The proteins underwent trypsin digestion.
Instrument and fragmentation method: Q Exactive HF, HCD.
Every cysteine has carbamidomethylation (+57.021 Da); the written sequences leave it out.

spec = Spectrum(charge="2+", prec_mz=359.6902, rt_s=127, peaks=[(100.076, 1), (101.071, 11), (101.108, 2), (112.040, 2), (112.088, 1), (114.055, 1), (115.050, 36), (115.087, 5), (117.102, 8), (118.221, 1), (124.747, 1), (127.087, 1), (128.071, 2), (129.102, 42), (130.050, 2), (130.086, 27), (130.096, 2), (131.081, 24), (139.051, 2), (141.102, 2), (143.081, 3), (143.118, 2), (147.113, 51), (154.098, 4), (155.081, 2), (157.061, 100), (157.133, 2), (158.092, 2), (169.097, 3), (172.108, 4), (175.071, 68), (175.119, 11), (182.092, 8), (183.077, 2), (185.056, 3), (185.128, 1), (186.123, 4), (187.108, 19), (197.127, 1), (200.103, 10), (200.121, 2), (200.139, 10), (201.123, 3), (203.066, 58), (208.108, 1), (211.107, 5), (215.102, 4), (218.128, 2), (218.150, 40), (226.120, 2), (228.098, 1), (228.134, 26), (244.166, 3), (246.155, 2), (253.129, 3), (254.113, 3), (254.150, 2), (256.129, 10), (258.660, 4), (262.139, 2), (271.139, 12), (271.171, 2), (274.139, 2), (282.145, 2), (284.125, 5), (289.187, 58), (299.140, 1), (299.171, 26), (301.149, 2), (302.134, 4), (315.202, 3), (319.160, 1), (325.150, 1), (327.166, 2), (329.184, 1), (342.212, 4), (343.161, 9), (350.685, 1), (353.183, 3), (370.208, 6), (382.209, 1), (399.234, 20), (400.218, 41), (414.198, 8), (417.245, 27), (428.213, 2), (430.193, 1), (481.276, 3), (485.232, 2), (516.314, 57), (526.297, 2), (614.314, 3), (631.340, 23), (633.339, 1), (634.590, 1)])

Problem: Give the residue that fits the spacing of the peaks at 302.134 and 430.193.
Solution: The peaks are 128.059 apart, matching glutamine (Q) with residue mass 128.059.

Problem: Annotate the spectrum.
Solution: 175.071: a2, 203.066: b2, 289.187: y3, 516.314: y5, 147.113: y1, 129.102: y1-18, 400.218: y4-17, 218.150: y2, 417.245: y4, 130.086: y1-17, 299.171: internal VQA, 228.134: internal VQ, 631.340: y6, 399.234: y4-18, 187.108: internal DV-28, 271.139: internal QAA, 101.071: imm. Q, 200.103: internal QA, 200.139: y2-18, 343.161: internal DVQ, 414.198: internal DVQA, 370.208: internal VQAA, 284.125: b3-18, 115.087: internal AA-28, 172.108: internal QA-28, 215.102: internal DV, 258.660: y5^2, 302.134: b3, 143.081: internal AA, 185.056: b2-18, 614.314: y6-17, 201.123: y2-17, 274.139: a3, 101.108: imm. K, 430.193: b4, 350.685: prec-18^2

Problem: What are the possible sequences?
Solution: {"SDVQAAK": "99%"}

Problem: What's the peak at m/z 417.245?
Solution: m/z 417.245 is identified as y4, representing the last 4 residues (QAAK), charge 1+.

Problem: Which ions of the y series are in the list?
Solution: y1, y2, y3, y4, y5 and y6.

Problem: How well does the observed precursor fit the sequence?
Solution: Referenced to the computed m/z of 359.6901, the error is +0.2 ppm.